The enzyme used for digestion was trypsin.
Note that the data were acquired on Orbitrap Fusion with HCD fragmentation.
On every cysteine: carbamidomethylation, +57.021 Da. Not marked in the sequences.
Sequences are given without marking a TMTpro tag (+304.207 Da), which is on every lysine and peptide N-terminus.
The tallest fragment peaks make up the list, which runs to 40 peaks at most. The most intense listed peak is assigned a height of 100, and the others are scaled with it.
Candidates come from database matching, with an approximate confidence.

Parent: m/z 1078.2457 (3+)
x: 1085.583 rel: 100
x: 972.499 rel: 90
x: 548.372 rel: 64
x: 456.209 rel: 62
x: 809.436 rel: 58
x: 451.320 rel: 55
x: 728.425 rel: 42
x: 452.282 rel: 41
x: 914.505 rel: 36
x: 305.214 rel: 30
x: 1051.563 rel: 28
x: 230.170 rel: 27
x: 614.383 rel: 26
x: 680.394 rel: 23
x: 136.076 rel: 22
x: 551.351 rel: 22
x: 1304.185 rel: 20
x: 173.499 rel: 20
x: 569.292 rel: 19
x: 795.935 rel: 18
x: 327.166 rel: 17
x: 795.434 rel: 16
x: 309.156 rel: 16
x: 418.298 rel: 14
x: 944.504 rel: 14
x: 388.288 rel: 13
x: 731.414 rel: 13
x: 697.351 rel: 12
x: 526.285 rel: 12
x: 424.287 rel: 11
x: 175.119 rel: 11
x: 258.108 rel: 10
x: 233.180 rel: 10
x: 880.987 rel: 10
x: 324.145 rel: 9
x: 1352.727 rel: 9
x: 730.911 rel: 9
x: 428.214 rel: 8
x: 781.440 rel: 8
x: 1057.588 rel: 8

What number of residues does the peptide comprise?
21 residues long.

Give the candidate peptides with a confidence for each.
FVEEYIPTQEIQVTSIHWNYK (confidence 99%)

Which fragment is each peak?
136.08 → immonium Y
258.11 → int(QE)
305.21 → tag ion
309.16 → int(PTQ-H2O)
324.15 → int(HW)
327.17 → int(PTQ)
424.29 → a1
451.32 → y1
452.28 → b1
456.21 → int(PTQE)
526.29 → y5++
551.35 → b2
569.29 → int(PTQEI)
614.38 → y2
680.39 → b3
697.35 → int(PTQEIQ)
728.43 → y3
781.44 → a4
809.44 → b4
914.51 → y4
944.50 → a5
972.50 → b5
1051.56 → y5
1057.59 → a6
1085.58 → b6
1352.73 → y8

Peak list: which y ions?
y1, y2, y3, y4, y5 and y8.